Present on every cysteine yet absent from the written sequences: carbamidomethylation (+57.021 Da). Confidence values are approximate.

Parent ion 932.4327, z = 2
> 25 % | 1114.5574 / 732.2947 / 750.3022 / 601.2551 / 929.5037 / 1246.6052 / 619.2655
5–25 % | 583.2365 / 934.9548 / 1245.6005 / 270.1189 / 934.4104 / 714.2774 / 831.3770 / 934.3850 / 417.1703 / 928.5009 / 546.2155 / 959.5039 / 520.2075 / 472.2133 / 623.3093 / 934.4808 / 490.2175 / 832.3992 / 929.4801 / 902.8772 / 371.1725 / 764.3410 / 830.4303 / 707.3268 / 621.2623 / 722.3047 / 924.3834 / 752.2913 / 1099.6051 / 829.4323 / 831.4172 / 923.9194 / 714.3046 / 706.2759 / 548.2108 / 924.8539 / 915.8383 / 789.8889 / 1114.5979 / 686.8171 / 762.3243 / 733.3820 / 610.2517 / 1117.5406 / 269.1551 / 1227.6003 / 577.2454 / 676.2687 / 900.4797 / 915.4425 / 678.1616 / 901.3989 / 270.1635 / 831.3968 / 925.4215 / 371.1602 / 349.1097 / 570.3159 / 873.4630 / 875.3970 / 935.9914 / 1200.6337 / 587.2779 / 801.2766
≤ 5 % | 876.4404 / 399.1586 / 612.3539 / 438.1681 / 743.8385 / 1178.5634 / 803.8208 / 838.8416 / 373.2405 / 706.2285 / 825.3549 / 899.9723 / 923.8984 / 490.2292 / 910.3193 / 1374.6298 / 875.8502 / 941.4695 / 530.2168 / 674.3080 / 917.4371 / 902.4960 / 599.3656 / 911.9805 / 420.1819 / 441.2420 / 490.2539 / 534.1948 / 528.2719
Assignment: TTWTEMPSTASTLSTIH
How sure: probable
Modified residues: none
Chemical formula: C80H126N20O29S
Monoisotopic mass: 1862.8720 Da
Cleavages seen: 8 of 16
Neutral mass: 1862.851 Da
Order taken from the database: W3-T4, P7-S8, A10-T12, L13-T15, I16-H17
Fragment assignments: 1114.5574 = y11; 732.2947 = b6-H2O; 750.3022 = b6; 601.2551 = b5-H2O; 619.2655 = b5; 1245.6005 = y12; 934.3850 = b8; 417.1703 = int WTE; 472.2133 = b4-H2O; 623.3093 = y12(2+); 371.1725 = b3-H2O; 830.4303 = y8 13C; 722.3047 = a6; 829.4323 = y8; 923.9194 = precursor-NH3(2+); 548.2108 = int WTEM; 269.1551 = y2; 1227.6003 = y12-H2O; 831.3968 = y15(2+); 570.3159 = y5; 399.1586 = int WTE-H2O; 490.2292 = b4; 1374.6298 = y13

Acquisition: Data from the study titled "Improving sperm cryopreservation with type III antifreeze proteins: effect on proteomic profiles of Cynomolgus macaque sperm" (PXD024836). Experimental condition: organism: Macaca fascicularis; material: sperm. Digestion enzyme: trypsin. Instrument for these spectra: timsTOF Pro.